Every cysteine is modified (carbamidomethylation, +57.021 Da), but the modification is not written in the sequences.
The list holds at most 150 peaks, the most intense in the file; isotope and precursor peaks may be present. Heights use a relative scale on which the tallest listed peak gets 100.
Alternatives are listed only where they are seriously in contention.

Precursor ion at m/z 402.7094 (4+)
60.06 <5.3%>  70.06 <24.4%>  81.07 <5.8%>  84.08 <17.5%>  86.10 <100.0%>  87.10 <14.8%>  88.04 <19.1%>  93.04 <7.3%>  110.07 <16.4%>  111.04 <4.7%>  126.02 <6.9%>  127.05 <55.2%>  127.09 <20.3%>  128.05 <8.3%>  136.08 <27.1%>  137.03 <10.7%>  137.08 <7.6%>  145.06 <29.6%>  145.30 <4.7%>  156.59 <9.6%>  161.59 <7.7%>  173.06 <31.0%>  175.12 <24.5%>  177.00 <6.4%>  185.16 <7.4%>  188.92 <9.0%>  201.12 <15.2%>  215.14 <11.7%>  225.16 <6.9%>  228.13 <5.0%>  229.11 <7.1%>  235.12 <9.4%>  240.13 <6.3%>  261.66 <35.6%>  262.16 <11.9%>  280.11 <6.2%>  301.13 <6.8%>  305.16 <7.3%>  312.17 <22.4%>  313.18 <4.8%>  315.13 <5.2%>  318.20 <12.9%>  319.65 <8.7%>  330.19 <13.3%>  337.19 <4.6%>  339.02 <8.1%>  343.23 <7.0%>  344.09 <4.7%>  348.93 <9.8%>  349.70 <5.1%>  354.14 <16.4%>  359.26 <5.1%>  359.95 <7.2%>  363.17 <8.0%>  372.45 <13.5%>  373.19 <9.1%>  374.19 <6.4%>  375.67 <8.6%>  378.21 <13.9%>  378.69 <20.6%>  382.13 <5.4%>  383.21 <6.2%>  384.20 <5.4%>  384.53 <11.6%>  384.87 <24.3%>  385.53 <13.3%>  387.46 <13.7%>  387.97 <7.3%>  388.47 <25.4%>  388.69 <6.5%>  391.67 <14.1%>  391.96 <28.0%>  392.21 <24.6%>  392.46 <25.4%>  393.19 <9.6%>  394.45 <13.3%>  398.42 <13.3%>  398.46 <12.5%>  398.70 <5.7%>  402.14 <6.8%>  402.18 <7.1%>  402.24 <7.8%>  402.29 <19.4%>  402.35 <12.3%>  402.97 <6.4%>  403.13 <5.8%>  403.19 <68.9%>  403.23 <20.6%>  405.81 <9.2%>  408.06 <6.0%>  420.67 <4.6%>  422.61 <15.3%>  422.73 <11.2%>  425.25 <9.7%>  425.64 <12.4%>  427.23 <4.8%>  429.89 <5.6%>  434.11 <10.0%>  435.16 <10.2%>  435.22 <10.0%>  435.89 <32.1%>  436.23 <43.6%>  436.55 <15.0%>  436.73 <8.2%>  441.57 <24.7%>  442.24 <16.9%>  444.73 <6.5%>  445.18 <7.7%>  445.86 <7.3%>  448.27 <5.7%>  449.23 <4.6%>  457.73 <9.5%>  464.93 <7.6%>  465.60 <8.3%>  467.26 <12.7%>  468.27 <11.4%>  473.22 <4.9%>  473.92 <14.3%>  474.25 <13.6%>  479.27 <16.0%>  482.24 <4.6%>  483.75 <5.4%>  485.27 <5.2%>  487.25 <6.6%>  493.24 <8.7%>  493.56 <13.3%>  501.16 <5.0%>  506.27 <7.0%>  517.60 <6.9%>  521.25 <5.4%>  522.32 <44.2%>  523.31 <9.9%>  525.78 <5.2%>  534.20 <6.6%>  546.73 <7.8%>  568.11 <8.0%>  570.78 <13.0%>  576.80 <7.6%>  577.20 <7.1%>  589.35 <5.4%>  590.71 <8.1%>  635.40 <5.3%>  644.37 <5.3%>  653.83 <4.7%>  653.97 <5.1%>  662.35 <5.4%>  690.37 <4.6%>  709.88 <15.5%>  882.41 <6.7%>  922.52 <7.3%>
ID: GDLK[+43.0058]TDHYLPIHR [0.70]; else [+43.0058]-GDLKTDHYLPIHR [0.05]
The doubt is over which residue is modified.
Annotated peaks for the first candidate: 175.12 (y1); 312.17 (y2); 156.59 (y2(2+)); 522.32 (y4); 261.66 (y4(2+)); 635.40 (y5); 318.20 (y5(2+)); 525.78 (y8(2+)); 384.53 (y9(3+)); 441.57 (y10(3+)); 479.27 (y11(3+)); 517.60 (y12(3+)); 173.06 (b2); 709.88 (y11-NH3(2+)); 145.06 (a2); 398.46 (parent-NH3(4+)); 354.14 (TDH internal); 70.06 (P immonium); 86.10 (L/I immonium); 88.04 (D immonium); 110.07 (H immonium); 136.08 (Y immonium); 87.10 (L/I immonium 13C); 137.08 (Y immonium 13C); 262.16 (y4(2+) 13C); 313.18 (y2 13C); 398.70 (parent-NH3(4+) 13C)

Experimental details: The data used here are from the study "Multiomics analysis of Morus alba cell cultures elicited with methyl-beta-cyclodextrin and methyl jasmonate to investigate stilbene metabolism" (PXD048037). Sample origin: Morus alba. Sample details: material: suspension culture cells; extract: total protein, phenol extraction, tryptic digest. The protein sample was treated with trypsin for digestion. Fragmentation: CID; instrument: 6550 iFunnel Q-TOF LC/MS.